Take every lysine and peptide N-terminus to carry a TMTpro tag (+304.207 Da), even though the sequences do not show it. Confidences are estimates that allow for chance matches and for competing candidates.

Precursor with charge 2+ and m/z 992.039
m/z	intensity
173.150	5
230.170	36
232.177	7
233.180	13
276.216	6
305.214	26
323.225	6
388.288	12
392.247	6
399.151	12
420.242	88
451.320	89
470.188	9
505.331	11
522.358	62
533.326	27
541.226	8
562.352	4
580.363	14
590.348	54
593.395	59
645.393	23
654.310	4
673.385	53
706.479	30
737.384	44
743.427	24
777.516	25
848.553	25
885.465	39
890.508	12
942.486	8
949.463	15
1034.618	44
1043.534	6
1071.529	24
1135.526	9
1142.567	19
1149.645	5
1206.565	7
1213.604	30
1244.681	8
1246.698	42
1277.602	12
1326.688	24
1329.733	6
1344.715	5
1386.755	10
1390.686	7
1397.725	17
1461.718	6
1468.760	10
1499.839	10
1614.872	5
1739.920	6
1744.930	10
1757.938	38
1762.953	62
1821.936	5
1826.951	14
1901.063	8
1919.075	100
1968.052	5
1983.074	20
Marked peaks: y1 +K (451.32); y2 +A (522.36); y3 +A (593.40); y4 +L (706.48); y5 +A (777.52); y6 +A (848.55); y8 +GE (1034.62); y9 +D (1149.65); y10 +P (1246.70); b1 +D (420.24); b2 +L (533.33); b3 +G (590.35); b4 +M(ox) (737.38); b6 +PD (949.46); b8 +GE (1135.53); b9 +A (1206.57); b10 +A (1277.60); b11 +L (1390.69); b12 +A (1461.72); y11-64 (1329.73); y12-64 (1386.76); y13-64 (1499.84); b4-64 (673.39); b6-64 (885.47); b7-64 (942.49); b8-64 (1071.53); b9-64 (1142.57); b10-64 (1213.60); b11-64 (1326.69); b12-64 (1397.73); b13-64 (1468.76); a1 (392.25); a2 (505.33); a3 (562.35); parent (1983.07); int PDGE (399.15); int PDGEA (470.19); int PDGEAA (541.23); tag ion (305.21)
Likeliest peptide: DLGM(ox)PDGEAALAAK
ID confidence: secure
Chemical formula: C73[13C]14H145N17[15N]4O28S | Calculated monoisotopic mass: 1982.0640 Da | Bonds covered: 12 of 13 | Precursor neutral mass: 1982.063 Da | Order not fixed by the main ion series: G7-E8

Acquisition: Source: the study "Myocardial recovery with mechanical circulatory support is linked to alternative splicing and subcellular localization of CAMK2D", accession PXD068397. The origin of the sample is Homo sapiens. The proteins were cleaved with trypsin. Note that the instrument was Q Exactive HF-X. The software merged each recognised isotope cluster into one peak at charge 1.